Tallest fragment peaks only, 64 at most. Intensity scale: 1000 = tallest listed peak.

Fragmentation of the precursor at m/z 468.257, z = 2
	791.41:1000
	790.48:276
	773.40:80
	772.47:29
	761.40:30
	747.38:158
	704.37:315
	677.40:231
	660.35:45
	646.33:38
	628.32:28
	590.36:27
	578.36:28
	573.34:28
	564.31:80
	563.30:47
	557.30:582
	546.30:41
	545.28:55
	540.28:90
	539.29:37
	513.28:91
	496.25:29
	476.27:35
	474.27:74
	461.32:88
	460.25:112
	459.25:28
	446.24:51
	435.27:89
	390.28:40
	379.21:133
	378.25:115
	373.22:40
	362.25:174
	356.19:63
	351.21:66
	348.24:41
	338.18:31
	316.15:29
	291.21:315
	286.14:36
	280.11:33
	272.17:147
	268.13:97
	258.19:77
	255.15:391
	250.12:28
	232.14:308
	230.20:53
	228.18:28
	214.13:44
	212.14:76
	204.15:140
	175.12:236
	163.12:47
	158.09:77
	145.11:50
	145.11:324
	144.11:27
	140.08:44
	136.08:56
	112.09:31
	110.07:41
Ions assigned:
- y(1), 175.12
- y(2), 272.17
- y(3), 373.22
- y(4), 460.25
- y(5), 557.30
- y(6), 704.37
- b(1), 232.14
- b(2), 379.21
- b(3), 476.27
- b(4), 563.30
- b(6), 761.40
- y(1)-NH3, 158.09
- y(2)-NH3, 255.15
- y(3)-NH3, 356.19
- y(5)-H2O, 539.29
- y(5)-NH3, 540.28
- b(4)-H2O, 545.28
- b(5)-H2O, 646.33
- a(1), 204.15
- a(2), 351.21
- parent-H2O(2+), 459.25
- int. PST-H2O, 268.13
- int. PST, 286.14
- R-NH3 immonium, 112.09
- tag ion, 145.11
Sequence: (itraq4)-SFPSTPR (prob. 0.99)
Matched intensity: 47%
Bonds covered: 6 of 6
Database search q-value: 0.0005
From protein: Tektin-5 (Tekt5, G5E8A8)
Position in protein: 475-481
Taxon: Mus musculus
Residues the ladder does not order: none

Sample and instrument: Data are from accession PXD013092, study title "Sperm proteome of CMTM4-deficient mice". The analysed material came from Mus musculus. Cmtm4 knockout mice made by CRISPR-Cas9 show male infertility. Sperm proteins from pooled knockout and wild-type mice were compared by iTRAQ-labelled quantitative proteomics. Sample details: material: sperm; itraq mix: Cmtm4 knockout and wild type. Enzymatic digestion was performed using trypsin. The mass spectrometer used for acquisition was Q Exactive.